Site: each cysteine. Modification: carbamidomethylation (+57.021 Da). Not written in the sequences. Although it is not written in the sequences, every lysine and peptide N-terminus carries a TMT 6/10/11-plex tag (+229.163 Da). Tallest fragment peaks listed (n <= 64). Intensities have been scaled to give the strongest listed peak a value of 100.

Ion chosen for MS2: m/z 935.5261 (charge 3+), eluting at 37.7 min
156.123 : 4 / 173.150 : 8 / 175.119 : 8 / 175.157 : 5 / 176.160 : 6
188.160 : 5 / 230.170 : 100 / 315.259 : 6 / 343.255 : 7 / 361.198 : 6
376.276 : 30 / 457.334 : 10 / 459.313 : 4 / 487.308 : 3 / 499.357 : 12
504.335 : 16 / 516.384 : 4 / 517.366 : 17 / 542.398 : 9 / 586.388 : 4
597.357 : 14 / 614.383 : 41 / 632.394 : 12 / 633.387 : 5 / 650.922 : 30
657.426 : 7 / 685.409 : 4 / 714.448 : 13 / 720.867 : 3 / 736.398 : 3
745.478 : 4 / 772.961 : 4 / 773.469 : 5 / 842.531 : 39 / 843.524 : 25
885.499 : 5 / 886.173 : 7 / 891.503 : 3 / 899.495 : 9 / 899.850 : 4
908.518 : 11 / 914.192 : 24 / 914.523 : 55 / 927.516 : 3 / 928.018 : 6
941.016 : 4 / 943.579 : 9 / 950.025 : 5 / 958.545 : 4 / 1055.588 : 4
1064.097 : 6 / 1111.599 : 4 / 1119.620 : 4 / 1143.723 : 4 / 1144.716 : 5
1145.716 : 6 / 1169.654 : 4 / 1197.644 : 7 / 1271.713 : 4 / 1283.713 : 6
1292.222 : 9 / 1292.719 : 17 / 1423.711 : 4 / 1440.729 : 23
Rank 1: IRDQM[+15.9949]AATEQDKTPLQQK
Chance of being right: 0.99
Mods: oxidation on M5
Calculated monoisotopic mass: 2803.5471 Da
Precursor error: +3.4 ppm
Explained intensity: 62%
Backbone bonds with an ion: 11 of 17
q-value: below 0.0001
From protein: Sarcoplasmic/endoplasmic reticulum calcium ATPase 1 (Atp2a1, Q8R429)
Taxon: Mus musculus
What each peak is: whole tag 230.170, a1 315.259, b1 343.255, y1 376.276, KT internal 459.313, y2-NH3 487.308, b2 499.357, y2 504.335, a3 586.388, b3-NH3 597.357, b3 614.383, y3 632.394, y7++ 650.922, y4 745.478, y5 842.531, p-CH4SO+++ 914.192, y12-NH3++ 914.523, y6 943.579, y13-NH3++ 950.025, y13++ 958.545, b9-CH4SO 1197.644, b11-CH4SO 1440.729

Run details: Taxon: Mus musculus. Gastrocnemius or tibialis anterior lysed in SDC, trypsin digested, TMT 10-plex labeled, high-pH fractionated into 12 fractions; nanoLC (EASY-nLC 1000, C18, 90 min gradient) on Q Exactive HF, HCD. Sample conditions: material: skeletal muscle. Enzyme used for proteolysis: trypsin. The experiment used Q Exactive HF as its mass spectrometer.